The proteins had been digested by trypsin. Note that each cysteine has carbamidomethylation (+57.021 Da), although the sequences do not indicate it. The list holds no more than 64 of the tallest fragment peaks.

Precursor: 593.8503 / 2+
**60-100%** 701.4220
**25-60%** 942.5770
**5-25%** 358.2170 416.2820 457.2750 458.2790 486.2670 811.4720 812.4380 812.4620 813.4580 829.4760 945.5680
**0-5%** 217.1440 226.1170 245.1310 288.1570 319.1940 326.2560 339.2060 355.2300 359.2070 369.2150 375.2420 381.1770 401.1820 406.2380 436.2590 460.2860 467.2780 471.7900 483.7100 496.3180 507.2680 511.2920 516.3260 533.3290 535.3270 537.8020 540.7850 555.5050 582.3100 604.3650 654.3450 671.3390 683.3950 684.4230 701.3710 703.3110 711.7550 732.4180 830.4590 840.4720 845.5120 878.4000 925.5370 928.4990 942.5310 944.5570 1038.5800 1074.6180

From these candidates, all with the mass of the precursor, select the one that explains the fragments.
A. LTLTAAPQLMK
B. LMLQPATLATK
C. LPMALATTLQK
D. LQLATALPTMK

The answer is B, LMLQPATLATK. Per candidate, the matched b and y ions number 0 for A, 10 for B, 1 for C and 1 for D.

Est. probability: 99%
What each peak is: y3 319.1940, y5 533.3290, y6 604.3650, y7 701.4220, y8 829.4760, y9 942.5770, y9++ 471.7900, b2 245.1310, b3 358.2170, b4 486.2670, y7-H2O 683.3950, y8-H2O 811.4720, y8-NH3 812.4620, y8-H2O++ 406.2380, y9-NH3 925.5370, a4 458.2790, int QP 226.1170